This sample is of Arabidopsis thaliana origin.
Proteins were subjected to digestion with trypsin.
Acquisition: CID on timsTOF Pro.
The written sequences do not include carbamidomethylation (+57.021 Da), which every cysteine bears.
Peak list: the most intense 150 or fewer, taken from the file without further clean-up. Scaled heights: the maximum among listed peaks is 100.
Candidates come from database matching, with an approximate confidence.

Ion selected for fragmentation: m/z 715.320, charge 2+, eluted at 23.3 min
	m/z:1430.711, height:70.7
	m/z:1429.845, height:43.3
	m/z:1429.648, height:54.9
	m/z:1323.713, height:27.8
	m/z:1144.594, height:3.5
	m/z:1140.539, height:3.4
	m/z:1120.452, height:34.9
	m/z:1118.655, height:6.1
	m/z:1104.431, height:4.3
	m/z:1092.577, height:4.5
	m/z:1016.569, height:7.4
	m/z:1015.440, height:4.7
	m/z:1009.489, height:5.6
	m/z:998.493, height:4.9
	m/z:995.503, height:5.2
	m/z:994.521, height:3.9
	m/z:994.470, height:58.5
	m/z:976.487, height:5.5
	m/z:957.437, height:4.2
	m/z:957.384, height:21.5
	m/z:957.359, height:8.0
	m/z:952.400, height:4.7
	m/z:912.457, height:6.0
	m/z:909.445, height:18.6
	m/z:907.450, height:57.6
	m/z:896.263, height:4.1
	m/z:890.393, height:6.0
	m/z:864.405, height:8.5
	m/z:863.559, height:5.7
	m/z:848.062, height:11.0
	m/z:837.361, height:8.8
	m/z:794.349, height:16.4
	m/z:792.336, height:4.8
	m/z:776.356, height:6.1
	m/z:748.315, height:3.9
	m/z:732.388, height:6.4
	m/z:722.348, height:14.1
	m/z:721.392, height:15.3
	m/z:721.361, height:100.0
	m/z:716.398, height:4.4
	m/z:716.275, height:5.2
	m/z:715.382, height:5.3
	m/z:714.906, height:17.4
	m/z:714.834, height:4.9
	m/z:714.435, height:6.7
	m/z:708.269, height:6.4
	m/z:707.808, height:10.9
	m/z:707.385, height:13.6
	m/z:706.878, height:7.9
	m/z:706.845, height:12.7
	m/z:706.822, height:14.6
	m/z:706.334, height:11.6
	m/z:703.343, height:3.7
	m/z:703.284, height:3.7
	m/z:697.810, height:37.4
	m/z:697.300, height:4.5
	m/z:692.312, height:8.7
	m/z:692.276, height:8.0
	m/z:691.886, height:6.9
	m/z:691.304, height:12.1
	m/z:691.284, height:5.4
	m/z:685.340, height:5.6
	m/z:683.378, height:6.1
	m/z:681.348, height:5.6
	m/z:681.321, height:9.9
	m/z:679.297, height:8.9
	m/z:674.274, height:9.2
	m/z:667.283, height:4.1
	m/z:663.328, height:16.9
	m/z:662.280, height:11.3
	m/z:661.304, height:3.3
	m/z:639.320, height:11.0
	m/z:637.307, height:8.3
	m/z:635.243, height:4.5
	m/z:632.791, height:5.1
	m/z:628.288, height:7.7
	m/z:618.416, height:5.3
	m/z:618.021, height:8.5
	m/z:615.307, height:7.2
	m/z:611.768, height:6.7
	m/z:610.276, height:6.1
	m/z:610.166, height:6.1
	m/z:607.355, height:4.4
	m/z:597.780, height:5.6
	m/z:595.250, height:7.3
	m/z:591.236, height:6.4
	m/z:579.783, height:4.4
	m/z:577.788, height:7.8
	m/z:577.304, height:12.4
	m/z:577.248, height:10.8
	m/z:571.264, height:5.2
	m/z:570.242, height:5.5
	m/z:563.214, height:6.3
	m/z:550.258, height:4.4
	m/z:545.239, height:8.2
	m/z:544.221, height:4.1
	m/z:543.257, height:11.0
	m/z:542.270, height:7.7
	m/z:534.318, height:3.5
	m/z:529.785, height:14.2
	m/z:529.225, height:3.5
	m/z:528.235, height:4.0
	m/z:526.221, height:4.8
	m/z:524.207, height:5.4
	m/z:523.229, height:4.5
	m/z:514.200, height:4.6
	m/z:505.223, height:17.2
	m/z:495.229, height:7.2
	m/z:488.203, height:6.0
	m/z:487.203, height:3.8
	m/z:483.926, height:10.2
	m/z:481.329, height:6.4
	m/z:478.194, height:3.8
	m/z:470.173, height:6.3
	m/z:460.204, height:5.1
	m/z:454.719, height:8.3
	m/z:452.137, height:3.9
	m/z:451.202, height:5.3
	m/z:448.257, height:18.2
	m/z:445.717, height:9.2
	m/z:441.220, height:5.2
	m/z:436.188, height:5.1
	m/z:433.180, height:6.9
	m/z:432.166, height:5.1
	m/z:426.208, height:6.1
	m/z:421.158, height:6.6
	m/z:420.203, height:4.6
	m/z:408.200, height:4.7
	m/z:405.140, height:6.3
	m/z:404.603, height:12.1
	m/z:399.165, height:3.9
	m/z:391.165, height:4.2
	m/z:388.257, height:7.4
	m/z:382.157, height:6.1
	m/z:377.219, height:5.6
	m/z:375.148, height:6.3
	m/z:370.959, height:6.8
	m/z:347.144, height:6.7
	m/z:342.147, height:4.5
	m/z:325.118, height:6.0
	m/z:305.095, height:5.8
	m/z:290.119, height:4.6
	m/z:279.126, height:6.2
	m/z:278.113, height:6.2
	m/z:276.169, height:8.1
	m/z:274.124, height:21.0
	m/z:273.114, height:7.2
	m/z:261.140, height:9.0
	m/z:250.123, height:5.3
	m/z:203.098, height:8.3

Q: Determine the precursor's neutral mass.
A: 1428.625 Da, where the mass equals 2 times (m/z − 1.00728).

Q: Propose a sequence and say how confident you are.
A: TGNYSWGSEATTR
Assignment confidence: near certain
Next best: none close

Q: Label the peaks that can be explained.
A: 276.17 = y2; 377.22 = y3; 448.26 = y4; 577.30 = y5; 721.36 = y7; 907.45 = y8; 994.47 = y9; 273.11 = b3; 436.19 = b4; 523.23 = b5; 703.34 = y7-H2O; 890.39 = y8-NH3; 445.72 = y8-NH3++; 691.28 = b6-H2O; 692.28 = b6-NH3; 748.32 = b7-H2O; 495.23 = a5; 706.33 = prec-H2O++; 706.82 = prec-NH3++; 1429.65 = prec

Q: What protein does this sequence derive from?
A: Small ribosomal subunit protein eS8z (RPS8A, Q93VG5), residues 63 to 75.

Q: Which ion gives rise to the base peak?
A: The peak at m/z 721.361 is assigned to y7, which represents the last 7 residues (GSEATTR), charge 1+.